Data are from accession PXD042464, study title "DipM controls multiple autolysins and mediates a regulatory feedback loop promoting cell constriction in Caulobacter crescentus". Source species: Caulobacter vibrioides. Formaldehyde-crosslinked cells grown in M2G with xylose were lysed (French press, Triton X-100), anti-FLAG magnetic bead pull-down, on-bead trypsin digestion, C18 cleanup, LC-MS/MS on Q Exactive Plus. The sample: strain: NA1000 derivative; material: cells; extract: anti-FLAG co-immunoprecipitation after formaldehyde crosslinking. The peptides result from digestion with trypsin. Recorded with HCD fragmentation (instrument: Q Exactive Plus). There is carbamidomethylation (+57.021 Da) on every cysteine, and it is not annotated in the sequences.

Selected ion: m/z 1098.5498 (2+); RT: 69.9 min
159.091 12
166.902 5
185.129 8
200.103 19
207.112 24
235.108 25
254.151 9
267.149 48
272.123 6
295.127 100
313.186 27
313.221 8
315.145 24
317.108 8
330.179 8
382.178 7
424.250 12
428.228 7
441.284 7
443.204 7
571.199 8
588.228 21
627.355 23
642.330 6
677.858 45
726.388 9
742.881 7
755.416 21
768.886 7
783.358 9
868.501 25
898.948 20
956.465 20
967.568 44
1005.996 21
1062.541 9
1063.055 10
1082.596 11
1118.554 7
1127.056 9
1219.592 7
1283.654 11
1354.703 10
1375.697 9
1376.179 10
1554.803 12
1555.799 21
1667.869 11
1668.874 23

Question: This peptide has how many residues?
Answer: Residues: 19.

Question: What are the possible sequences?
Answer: KIAQWQLVDSNAEALSFFE, confident

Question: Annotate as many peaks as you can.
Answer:
295.127,y2
313.221,b3
441.284,b4
627.355,b5
755.416,b6
868.501,b7
967.568,b8
1082.596,b9
1283.654,b11
642.330,b11++
1354.703,b12
677.858,b12++
1554.803,b14
1667.869,b15
424.250,b4-NH3
768.886,b14-H2O++
185.129,internal-IA
200.103,internal-AQ
207.112,internal-SF-CO
235.108,internal-SF
272.123,internal-AEA
313.186,internal-IAQ
315.145,internal-QW
317.108,internal-DSN
428.228,internal-WQL
443.204,internal-QWQ
159.091,immonium W
1555.799,b14 isotope

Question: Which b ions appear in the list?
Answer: b3, b4, b5, b6, b7, b8, b9, b11, b12, b14 and b15.

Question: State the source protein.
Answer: Soluble lytic murein transglycosylase SdpA (sdpA, A0A0H3C7P1), residues 88 to 106.

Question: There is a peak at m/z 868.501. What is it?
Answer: The annotation at m/z 868.501 is b7, which stands for the first 7 residues (KIAQWQL), charge 1+.